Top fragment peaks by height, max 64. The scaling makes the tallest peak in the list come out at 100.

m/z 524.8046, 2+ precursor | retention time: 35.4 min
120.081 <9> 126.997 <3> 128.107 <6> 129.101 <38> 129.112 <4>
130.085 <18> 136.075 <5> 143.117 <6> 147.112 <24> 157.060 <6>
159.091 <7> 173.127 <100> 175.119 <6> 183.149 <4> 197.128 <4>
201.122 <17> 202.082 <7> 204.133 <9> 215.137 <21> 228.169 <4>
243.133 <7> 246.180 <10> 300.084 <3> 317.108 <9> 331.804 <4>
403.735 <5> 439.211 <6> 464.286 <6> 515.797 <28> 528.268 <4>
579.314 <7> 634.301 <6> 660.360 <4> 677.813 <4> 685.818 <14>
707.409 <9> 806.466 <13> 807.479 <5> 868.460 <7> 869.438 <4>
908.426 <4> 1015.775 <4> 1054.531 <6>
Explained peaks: 147.112 y_1 +K, 204.133 y_2 +G, 464.286 y_4 +LF, 579.314 y_5 +D, 707.409 y_6 +K, 806.466 y_7 +V, 403.735 y_7++, 243.133 b_2 +EI, 129.101 y_1-H2O, 130.085 y_1-NH3, 215.137 a_2, 515.797 precursor-H2O++, 120.081 immonium F
Candidate: EIVKDLFGK
Probability: 0.99
Mods: none; Mass error: -1.7 ppm; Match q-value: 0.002; Protein match: Heat shock protein 110 (hsp-110, Q05036); Protein's organism: Caenorhabditis elegans; Observed mass: 1047.595 Da

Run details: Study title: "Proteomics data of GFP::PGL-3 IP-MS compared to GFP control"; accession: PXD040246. Material from Caenorhabditis elegans was analysed. Experimental condition: material: embryos; treatment: heat stress (26 °C); extract: GFP-Trap immunoprecipitation. Protease used: trypsin. Fragment spectra were generated by HCD and measured on Orbitrap Exploris 480.